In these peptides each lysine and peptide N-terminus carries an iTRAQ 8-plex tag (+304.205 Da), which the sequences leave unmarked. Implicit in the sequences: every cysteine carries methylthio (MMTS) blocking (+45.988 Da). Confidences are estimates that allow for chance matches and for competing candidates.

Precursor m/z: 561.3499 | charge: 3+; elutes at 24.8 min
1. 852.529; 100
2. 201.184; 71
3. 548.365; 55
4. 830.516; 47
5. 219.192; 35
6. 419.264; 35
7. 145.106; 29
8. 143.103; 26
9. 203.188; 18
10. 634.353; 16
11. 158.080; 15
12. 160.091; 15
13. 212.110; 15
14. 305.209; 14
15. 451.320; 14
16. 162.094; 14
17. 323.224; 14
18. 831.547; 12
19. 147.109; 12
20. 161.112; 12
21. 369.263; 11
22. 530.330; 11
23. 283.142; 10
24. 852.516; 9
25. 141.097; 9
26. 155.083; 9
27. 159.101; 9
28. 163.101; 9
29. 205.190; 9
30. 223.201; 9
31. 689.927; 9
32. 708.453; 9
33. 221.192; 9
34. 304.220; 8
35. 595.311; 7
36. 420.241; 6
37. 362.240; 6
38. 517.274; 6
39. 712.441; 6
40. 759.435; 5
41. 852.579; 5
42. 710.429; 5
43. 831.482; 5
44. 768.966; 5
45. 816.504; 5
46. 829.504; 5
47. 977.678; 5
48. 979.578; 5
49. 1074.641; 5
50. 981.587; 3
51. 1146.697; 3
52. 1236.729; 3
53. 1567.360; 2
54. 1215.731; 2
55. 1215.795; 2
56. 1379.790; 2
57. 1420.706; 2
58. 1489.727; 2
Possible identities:
1. KDPNAPK - 85%
Modifications: only the fixed ones
Share of listed intensity explained: 30%
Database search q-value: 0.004
Neutral mass: 1681.028 Da
Peak identities:
mz,ion
852.529,b(2)
548.365,y(2)
830.516,y(5)
451.320,y(1)
369.263,b(1)++
283.142,int PNA

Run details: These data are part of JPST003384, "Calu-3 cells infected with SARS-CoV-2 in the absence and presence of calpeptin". Sample source (organism): Homo sapiens. Conditions of this sample: strain: Calu-3; material: cells. Peptides were produced with trypsin as the protease. Acquisition instrument: TripleTOF 5600.